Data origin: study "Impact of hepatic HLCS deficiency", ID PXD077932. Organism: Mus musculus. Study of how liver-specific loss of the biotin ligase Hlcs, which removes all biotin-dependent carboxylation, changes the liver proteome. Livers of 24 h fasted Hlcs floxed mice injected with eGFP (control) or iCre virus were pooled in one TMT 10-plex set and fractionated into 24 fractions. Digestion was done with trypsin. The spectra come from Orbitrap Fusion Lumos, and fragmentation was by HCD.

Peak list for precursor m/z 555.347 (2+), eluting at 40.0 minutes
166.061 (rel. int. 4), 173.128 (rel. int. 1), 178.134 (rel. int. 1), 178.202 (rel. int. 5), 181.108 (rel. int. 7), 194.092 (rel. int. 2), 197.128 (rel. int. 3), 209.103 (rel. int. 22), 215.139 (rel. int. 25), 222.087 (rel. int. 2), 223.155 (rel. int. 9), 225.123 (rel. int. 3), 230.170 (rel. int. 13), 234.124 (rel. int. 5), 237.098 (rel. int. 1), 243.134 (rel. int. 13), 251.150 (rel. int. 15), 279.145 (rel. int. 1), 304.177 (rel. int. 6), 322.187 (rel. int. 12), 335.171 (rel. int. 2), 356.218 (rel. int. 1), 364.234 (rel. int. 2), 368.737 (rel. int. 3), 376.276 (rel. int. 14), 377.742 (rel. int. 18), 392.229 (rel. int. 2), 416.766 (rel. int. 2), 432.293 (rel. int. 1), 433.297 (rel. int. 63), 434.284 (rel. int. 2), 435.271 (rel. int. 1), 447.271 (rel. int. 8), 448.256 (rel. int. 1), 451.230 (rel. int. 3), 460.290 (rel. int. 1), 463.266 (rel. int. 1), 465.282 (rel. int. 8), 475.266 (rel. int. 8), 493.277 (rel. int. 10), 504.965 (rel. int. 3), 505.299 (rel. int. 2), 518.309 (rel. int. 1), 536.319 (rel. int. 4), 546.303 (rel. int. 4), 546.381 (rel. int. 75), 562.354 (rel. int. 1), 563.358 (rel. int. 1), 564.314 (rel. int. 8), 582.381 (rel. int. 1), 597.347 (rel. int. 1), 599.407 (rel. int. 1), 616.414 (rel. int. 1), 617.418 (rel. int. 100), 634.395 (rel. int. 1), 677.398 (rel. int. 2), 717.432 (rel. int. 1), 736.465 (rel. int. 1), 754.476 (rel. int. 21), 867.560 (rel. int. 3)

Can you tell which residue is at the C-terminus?
Lysine (K)

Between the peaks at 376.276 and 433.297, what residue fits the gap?
The gap comes to 57.021. The residue that fits is glycine (G), residue mass 57.021.

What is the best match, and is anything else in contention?
EILHAIGK[TMT6plex] (prob. 99%)

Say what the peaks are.
  376.28 y1 +K[TMT6plex]
  433.30 y2 +G
  546.38 y3 +I
  617.42 y4 +A
  754.48 y5 +H
  377.74 y5++
  867.56 y6 +L
  434.28 y6++
  243.13 b2 +EI
  356.22 b3 +L
  493.28 b4 +H
  564.31 b5 +A
  677.40 b6 +I
  599.41 y4-H2O
  225.12 b2-H2O
  475.27 b4-H2O
  546.30 b5-H2O
  215.14 a2
  465.28 a4
  536.32 a5
  181.11 internal HA-CO
  209.10 internal HA
  223.16 internal LH-CO
  251.15 internal LH
  322.19 internal LHA
  364.23 internal ILH
  435.27 internal ILHA
  230.17 cleaved tag

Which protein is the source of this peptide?
Amine oxidase [flavin-containing] B (Maob, Q8BW75), residues 449 to 456.

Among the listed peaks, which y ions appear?
y1, y2, y3, y4, y5 and y6.